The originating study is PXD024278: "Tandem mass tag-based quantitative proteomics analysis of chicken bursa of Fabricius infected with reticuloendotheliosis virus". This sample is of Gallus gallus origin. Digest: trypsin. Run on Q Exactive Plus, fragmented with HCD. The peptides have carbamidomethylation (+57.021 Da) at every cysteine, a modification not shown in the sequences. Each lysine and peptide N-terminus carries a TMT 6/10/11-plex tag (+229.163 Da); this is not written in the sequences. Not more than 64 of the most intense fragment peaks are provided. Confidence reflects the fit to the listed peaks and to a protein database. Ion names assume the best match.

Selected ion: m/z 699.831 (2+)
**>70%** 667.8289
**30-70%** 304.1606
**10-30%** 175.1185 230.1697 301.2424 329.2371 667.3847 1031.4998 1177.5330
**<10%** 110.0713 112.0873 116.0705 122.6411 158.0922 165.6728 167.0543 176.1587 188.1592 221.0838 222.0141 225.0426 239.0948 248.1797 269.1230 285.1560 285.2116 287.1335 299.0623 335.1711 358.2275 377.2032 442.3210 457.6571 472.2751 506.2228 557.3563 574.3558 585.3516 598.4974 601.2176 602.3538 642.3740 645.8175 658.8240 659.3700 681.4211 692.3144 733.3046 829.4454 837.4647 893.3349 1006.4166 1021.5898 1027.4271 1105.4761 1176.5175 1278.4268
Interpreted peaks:
- 112.0873: imm(R-NH3)
- 158.0922: y1-NH3
- 175.1185: y1
- 230.1697: cleaved tag
- 287.1335: y2-NH3
- 301.2424: a1
- 304.1606: y2
- 329.2371: b1
- 442.3210: b2
- 506.2228: y4
- 574.3558: a3
- 602.3538: b3
- 659.3700: b4
- 667.8289: parent-CH4SO++
- 733.3046: y7-CH4SO
- 829.4454: b6-CH4SO
- 893.3349: y8-CH4SO
- 1006.4166: y9-CH4SO
- 1031.4998: b8-CH4SO
First choice: VLCGM[+15.9949]SSDER
Conf.: 99%
Share of listed intensity explained: 67% | Bonds covered: 7 of 9 | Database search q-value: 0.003 | Observed mass: 1397.647 Da | Residues whose order the peaks leave open: M5-S6, S7-D8